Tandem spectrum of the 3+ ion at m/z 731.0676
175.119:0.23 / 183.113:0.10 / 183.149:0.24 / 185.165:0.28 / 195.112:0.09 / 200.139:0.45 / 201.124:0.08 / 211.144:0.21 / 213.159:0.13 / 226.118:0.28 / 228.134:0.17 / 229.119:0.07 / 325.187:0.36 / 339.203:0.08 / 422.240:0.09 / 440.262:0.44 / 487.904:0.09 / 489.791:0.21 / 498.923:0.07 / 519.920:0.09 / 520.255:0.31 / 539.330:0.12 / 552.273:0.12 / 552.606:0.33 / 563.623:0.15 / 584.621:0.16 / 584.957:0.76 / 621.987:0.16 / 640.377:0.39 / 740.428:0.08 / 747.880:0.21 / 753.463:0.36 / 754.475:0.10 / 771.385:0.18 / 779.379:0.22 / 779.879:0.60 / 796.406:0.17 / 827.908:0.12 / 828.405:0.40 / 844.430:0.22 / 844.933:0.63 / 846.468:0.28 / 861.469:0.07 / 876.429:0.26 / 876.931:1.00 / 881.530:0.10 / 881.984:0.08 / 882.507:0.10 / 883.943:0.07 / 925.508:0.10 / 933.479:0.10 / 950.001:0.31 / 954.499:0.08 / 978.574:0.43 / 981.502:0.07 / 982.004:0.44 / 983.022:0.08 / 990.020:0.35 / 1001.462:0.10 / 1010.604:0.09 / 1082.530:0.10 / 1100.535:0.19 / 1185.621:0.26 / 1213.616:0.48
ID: LVAADNRDTGSLPQLTVPAPR
How sure: near certain, 99%
Not ruled out: none
Modifications: none
Calculated mass: 2190.1757 Da
Matched intensity: 29%
Bond coverage: 10 of 20
Order taken from the database: L1-V2, A4-D5, N6-S11, P13-Q14, P18-P20
Marked peaks:
b12: 1213.62
y4: 440.26
y9: 978.57
y6: 640.38
y7: 753.46
y19(2+): 990.02
a2: 185.17
a12: 1185.62
y1: 175.12
y9(2+): 489.79
b11: 1100.54
b2: 213.16
y5: 539.33
b11-H2O: 1082.53
internal LPQ: 339.20
y18(2+): 954.50
y19-NH3(2+): 981.50
y16(2+): 861.47

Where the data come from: The sample comes from Mus musculus. Sample conditions: strain: NRAS-mutated mouse melanoma cells; material: cultured melanoma cells; medium: HAM F-12 with 10% fetal bovine serum; extract: anti-ARAF immunoprecipitation, on-bead tryptic digest. Peptides were generated by digestion with trypsin. Instrument = Q Exactive HF-X; fragmentation = HCD.